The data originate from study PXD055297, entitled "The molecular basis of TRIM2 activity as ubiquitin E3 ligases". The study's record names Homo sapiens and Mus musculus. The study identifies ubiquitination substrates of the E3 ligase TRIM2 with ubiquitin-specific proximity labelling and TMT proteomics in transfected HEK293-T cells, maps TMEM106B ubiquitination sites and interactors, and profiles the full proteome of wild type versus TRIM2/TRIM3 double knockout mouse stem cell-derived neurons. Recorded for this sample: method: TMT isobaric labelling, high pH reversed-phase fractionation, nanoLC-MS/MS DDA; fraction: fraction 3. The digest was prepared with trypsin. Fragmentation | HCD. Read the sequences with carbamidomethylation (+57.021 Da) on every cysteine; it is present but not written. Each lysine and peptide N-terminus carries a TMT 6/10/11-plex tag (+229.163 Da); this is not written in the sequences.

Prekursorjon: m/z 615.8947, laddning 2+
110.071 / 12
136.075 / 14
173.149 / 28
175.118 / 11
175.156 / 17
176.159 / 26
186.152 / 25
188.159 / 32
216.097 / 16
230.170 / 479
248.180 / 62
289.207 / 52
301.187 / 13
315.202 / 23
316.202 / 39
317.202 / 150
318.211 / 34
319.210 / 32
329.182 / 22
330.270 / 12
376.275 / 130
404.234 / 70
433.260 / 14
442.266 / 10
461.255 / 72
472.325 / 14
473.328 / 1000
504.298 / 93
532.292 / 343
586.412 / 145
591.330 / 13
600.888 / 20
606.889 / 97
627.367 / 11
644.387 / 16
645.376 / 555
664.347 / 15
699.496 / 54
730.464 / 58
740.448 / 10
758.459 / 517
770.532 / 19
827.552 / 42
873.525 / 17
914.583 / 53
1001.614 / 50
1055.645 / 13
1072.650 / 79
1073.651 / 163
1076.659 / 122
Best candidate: SSGALLPK (high)
Mass error: -0.1 ppm
Explained intensity: 81%
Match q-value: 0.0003
Protein match: Cytochrome c oxidase subunit 6C (Cox6c, Q9CPQ1)
Position in protein: 2-9
Species: Mus musculus
Measured neutral mass: 1229.775 Da
Assignments: 216.097 is internal SGA; 230.170 is tag ion; 289.207 is a1; 317.202 is b1; 329.182 is internal SGAL; 376.275 is y1; 404.234 is b2; 433.260 is a3; 461.255 is b3; 473.328 is y2; 504.298 is a4; 532.292 is b4; 586.412 is y3; 606.889 is prec-18^2+; 627.367 is b5-18; 645.376 is b5; 699.496 is y4; 730.464 is a6; 740.448 is b6-18; 758.459 is b6; 770.532 is y5; 827.552 is y6; 914.583 is y7